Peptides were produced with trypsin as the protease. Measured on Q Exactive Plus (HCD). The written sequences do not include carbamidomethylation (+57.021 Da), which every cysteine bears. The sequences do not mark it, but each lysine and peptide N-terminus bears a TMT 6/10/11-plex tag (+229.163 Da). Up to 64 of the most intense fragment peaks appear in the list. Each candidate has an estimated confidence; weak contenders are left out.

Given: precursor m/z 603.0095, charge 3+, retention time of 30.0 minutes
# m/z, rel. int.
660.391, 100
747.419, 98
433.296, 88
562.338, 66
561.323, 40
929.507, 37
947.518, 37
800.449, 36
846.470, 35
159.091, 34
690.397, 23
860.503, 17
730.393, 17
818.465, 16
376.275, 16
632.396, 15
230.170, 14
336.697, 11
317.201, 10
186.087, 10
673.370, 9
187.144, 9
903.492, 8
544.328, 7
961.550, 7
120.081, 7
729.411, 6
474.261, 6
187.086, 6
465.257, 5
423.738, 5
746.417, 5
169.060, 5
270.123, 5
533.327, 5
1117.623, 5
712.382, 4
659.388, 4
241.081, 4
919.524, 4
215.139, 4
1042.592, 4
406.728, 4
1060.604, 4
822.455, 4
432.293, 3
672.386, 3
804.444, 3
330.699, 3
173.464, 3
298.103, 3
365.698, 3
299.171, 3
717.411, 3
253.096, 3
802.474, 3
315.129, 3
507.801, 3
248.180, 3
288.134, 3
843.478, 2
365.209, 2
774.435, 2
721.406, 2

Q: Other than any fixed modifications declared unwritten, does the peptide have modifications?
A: The answer is no.

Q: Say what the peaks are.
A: 376.275 (y1 +K), 433.296 (y2 +G), 562.338 (y3 +E), 690.397 (y4 +Q), 747.419 (y5 +G), 860.503 (y6 +I), 961.550 (y7 +T), 465.257 (y10^3 +FVW), 317.201 (b1 +S), 561.323 (b3 +PF), 660.391 (b4 +V), 846.470 (b5 +W), 947.518 (b6 +T), 1060.604 (b7 +I), 1117.623 (b8 +G), 544.328 (y3-18), 672.386 (y4-18), 673.370 (y4-17), 336.697 (y4-18^2), 729.411 (y5-18), 730.393 (y5-17), 365.209 (y5-18^2), 365.698 (y5-17^2), 843.478 (y6-17), 929.507 (b6-18), 1042.592 (b7-18), 533.327 (a3), 632.396 (a4), 919.524 (a6), 186.087 (GQ internal), 187.144 (TI-28 internal), 215.139 (TI internal), 270.123 (WT-18 internal), 288.134 (WT internal), 299.171 (IGQ internal), 315.129 (GQE internal), 120.081 (immonium F), 159.091 (immonium W), 230.170 (cleaved tag)

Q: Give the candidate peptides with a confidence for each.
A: SPFVWTIGQEGK
Confidence in the match: 99%